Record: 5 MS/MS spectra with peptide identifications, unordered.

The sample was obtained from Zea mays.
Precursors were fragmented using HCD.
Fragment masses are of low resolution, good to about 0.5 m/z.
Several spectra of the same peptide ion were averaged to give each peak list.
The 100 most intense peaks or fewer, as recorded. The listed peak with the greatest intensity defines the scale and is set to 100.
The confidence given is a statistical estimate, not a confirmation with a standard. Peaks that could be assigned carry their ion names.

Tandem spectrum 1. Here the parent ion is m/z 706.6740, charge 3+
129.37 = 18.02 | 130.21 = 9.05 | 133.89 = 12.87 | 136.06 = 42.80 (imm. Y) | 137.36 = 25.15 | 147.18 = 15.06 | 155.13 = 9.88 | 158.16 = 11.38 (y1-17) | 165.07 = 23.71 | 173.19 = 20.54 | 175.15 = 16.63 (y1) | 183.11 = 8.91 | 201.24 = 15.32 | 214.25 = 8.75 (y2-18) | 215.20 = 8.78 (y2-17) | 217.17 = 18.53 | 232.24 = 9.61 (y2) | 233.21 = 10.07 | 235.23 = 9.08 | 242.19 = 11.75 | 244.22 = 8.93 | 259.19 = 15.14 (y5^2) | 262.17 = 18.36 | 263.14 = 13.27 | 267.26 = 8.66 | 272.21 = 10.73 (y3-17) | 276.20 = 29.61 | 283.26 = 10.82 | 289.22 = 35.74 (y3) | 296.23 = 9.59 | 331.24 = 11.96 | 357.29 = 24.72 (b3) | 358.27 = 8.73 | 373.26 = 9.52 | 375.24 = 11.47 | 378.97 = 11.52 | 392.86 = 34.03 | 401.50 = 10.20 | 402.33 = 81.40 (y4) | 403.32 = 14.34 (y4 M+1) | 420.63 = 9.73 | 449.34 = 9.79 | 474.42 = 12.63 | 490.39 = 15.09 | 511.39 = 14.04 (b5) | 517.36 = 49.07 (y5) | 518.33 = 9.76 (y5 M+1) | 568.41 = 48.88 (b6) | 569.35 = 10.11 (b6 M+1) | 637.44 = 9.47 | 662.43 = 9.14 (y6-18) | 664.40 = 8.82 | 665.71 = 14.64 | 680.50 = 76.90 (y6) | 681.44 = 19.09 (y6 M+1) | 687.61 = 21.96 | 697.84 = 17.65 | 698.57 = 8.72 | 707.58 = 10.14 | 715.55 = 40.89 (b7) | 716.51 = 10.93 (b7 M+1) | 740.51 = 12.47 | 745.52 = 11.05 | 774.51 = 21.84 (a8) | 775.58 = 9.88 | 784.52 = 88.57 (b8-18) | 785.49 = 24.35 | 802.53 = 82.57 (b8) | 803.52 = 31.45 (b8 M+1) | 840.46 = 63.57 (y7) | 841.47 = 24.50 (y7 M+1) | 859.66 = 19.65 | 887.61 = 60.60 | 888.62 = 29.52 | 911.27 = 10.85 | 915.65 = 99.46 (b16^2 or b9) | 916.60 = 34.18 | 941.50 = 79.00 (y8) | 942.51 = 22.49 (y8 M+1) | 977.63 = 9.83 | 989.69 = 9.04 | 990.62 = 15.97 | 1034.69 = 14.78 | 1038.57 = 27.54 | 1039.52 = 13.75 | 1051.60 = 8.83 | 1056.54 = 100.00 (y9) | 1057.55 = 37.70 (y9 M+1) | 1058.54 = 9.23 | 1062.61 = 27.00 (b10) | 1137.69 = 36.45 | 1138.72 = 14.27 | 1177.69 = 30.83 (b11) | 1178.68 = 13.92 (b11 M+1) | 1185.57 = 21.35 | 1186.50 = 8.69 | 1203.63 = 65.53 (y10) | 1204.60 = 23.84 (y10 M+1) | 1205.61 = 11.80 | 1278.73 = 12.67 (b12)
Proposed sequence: RLSPGGFSLFDTC[+57.0215]YDLGGR
How sure: 99%
Modifications: carbamidomethylation on C13
Formula: C93H140N26O29S
Matched intensity: 59%

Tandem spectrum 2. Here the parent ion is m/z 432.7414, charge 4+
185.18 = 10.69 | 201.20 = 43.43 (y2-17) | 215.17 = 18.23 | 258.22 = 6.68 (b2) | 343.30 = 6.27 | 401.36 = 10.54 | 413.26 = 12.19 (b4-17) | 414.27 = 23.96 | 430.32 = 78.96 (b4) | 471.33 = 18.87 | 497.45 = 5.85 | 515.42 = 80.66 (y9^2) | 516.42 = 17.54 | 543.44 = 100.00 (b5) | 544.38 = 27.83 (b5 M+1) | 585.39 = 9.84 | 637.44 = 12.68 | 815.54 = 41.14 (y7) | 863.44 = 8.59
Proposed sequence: RTATIVGDVYIHPSAK
How sure: 90%
Modifications: none
Formula: C77H126N22O23
Matched intensity: 73%

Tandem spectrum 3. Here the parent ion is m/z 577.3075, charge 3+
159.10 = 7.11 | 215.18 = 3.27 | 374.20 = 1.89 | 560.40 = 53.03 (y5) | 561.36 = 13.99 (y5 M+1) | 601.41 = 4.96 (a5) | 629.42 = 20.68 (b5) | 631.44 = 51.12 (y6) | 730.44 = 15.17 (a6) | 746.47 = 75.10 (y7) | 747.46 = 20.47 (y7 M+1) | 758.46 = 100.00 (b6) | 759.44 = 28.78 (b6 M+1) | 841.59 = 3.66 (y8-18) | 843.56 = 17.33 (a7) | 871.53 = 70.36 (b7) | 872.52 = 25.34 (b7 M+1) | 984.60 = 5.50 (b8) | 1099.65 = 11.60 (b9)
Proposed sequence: RTLEEELLDAGLNTR
How sure: 90%
Modifications: none
Formula: C72H124N22O27
Matched intensity: 98%

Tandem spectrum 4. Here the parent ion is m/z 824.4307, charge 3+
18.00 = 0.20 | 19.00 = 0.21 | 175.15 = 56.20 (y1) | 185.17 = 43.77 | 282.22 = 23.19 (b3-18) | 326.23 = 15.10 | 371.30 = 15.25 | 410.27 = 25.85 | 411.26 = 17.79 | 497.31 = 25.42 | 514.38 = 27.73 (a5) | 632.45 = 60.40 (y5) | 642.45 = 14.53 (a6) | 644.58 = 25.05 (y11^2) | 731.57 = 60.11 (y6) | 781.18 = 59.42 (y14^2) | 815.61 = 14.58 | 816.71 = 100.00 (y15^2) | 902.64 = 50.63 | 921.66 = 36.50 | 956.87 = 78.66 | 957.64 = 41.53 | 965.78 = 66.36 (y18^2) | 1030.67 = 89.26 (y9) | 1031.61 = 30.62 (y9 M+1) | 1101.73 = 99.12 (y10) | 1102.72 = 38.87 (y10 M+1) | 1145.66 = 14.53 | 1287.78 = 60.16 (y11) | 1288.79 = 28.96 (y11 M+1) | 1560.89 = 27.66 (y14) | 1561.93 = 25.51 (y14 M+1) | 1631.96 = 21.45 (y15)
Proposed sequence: VAEELQGLAGSEWAEGLVETVKR
How sure: 90%
Modifications: none
Formula: C108H175N29O37
Matched intensity: 71%

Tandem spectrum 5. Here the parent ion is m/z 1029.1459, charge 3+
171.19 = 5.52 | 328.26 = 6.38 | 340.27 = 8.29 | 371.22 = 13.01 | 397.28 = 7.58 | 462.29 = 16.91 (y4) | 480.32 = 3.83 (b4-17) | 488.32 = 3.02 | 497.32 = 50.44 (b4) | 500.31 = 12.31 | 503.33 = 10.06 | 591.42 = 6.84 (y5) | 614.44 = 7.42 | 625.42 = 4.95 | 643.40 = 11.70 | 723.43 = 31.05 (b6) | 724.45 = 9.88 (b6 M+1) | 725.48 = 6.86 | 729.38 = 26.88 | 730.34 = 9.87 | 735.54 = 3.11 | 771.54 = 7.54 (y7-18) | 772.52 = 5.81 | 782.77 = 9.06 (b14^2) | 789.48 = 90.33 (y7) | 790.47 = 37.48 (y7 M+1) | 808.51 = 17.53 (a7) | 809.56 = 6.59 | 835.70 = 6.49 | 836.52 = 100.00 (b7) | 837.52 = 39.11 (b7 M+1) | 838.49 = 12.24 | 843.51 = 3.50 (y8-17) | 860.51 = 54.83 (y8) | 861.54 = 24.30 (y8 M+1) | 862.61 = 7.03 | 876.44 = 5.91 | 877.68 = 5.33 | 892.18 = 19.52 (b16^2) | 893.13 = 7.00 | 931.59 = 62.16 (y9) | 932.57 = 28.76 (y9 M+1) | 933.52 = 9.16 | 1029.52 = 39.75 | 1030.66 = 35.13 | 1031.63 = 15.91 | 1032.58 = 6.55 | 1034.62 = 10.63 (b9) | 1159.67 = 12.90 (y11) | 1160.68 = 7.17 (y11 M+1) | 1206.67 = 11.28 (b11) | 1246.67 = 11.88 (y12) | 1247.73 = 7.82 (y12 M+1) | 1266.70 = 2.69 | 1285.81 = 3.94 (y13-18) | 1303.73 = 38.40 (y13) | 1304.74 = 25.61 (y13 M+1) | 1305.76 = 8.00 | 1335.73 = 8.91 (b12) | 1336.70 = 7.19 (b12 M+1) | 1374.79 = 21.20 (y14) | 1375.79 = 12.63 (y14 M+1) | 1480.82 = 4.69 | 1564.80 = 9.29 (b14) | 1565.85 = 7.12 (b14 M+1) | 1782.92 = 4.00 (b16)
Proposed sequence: RPQDPELPTGDENDFAGSEVAAPTESIDK
How sure: 99%
Modifications: none
Formula: C130H201N35O52
Matched intensity: 72%